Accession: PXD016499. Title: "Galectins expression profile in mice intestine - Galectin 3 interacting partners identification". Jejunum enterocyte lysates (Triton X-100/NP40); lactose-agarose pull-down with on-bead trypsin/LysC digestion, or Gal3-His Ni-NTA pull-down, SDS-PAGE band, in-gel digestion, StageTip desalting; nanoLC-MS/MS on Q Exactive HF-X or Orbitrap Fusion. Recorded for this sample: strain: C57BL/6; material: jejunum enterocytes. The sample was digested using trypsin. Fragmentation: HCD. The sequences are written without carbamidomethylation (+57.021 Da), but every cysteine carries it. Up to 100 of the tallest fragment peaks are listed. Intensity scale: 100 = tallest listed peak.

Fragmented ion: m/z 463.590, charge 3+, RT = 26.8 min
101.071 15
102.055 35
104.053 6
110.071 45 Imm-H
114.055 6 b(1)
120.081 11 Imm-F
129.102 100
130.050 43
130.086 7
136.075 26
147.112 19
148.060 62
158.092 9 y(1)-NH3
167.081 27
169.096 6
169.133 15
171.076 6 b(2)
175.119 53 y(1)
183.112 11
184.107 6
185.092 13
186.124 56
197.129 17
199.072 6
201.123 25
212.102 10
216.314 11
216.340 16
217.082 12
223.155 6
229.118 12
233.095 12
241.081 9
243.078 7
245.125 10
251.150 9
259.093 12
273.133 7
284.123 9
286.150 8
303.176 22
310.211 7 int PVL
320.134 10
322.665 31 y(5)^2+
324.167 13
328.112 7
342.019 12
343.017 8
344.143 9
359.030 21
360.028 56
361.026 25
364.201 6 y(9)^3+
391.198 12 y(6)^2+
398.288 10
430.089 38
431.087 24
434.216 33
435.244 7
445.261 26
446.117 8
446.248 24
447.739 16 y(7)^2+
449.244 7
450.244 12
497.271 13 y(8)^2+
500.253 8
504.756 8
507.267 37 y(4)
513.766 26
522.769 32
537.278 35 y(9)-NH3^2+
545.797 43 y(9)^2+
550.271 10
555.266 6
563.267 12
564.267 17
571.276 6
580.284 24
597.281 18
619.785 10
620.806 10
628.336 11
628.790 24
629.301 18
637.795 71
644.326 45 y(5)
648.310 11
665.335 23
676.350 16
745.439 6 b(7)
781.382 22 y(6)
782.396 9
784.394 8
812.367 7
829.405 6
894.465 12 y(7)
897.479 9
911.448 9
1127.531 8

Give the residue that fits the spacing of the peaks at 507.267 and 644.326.
With a residue mass of 137.059, histidine (H) matches the gap of 137.059.

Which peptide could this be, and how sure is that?
1. [+42.0106]-AGKPVLHHFNAR - 99%